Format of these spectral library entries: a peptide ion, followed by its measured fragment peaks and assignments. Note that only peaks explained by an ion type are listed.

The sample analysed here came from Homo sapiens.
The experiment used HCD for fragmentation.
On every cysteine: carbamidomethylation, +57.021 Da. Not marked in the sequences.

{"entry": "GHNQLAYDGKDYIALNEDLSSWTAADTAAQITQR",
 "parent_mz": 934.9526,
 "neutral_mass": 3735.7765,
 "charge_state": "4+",
 "peaks": [[101.071,0.093,"immonium Q"],[102.056,0.051,"immonium E"],[110.071,0.085,"immonium H"],[115.087,0.056,"int(AA-28)"],[136.076,0.106,"immonium Y"],[143.082,0.059,"int(AA)"],[145.098,0.053,"int(TA-28)"],[155.081,0.052,"int(TA-18)"],[159.092,1.000,"immonium W"],[173.092,0.195,"int(TA)"],[175.119,0.384,"y1"],[185.129,0.064,"int(LA)"],[195.087,0.275,"b2"],[217.082,0.063,"int(DT)"],[228.136,0.064,"int(LN)"],[244.092,0.052,"int(NE)"],[244.130,0.085,"int(KD)"],[274.120,0.053,"int(SW)"],[286.149,0.057,"y2-17"],[288.117,0.052,"int(ADT)"],[303.177,0.232,"y2"],[359.117,0.077,"int(NED)"],[404.224,0.430,"y3"],[437.189,0.087,"b4"],[517.307,0.357,"y4"],[550.273,0.099,"b5"],[621.307,0.276,"b6"],[645.367,0.273,"y5"],[681.807,0.059,"b12^2"],[716.404,0.788,"y6"],[738.355,0.082,"b13^2"],[784.371,0.112,"b7"],[787.447,0.402,"y7"],[888.491,0.375,"y8"],[899.391,0.086,"b8"],[1003.515,0.527,"y9"],[1009.465,0.061,"b18^2"],[1074.555,0.453,"y10"],[1145.590,0.361,"y11"],[1246.650,0.205,"y12"]]}
How sure: firm

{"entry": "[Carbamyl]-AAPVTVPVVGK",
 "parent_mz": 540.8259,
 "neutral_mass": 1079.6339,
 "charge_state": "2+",
 "peaks": [[115.050,0.456,"b1"],[129.102,0.220,"y1-18"],[130.086,0.067,"y1-17"],[141.102,0.050,"int(AP-28)"],[147.113,0.264,"y1"],[169.097,0.064,"int(AP)"],[169.133,0.769,"int(PV-28)"],[173.129,0.027,"int(VT-28)"],[186.087,0.136,"b2"],[186.123,0.040,"y2-18"],[197.128,0.409,"int(PV)"],[201.123,0.035,"int(VT)"],[204.134,0.224,"y2"],[280.165,0.154,"int(PVT-18)"],[283.140,0.043,"b3"],[296.197,0.158,"int(VPV)"],[298.176,0.233,"int(PVT)"],[303.202,0.273,"y3"],[353.218,0.087,"int(PVVG)"],[397.244,0.132,"int(PVTV)"],[439.280,0.081,"y9-18^2"],[448.284,0.192,"y9^2"],[499.324,1.000,"y5"],[593.366,0.027,"int(PVTVPV)"],[598.393,0.108,"y6"],[699.440,0.628,"y7"],[798.508,0.274,"y8"],[895.563,0.153,"y9"]]}
How sure: firm